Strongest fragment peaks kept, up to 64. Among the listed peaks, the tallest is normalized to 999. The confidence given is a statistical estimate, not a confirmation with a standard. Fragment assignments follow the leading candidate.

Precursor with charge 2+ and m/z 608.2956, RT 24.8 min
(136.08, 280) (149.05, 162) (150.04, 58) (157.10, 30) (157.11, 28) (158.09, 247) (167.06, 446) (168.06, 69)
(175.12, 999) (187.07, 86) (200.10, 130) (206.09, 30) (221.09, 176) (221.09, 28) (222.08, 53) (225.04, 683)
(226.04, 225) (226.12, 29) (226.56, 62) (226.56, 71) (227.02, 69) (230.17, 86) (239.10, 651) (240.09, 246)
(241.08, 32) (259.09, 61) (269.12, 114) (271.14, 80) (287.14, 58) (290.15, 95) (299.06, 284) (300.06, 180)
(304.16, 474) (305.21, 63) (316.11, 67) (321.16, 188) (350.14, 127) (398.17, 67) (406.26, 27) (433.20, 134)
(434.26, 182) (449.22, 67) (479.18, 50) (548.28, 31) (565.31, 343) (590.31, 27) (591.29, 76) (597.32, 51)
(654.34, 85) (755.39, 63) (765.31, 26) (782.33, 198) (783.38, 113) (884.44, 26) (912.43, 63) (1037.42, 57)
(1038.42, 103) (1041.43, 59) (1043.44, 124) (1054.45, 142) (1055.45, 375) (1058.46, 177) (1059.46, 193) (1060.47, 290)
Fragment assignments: y1 (175.12), y2 (304.16), y3 (433.20), y6 (782.33), b1 (434.26), b2 (597.32), b3 (654.34), b4 (783.38), b5 (912.43), y1-H2O (157.11), y1-NH3 (158.09), y2-NH3 (287.14), y6-NH3 (765.31), a1 (406.26), a4 (755.39), a5 (884.44), int(GEE) (316.11), int(YGE) (350.14), int(YGEE) (479.18), Y immonium (136.08), tag ion (305.21)
Leading candidate: [TMTpro]-EYGEEER
Estimated probability: 0.99
Explained intensity: 34%
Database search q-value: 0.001
Taxon: Rattus norvegicus
Measured neutral mass: 1214.577 Da

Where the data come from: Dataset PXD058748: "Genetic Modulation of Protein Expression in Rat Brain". Sample source (organism): Rattus norvegicus. Sample conditions: material: whole brain. Cleavage enzyme: trypsin. Acquisition details: instrument Orbitrap Fusion, fragmentation HCD.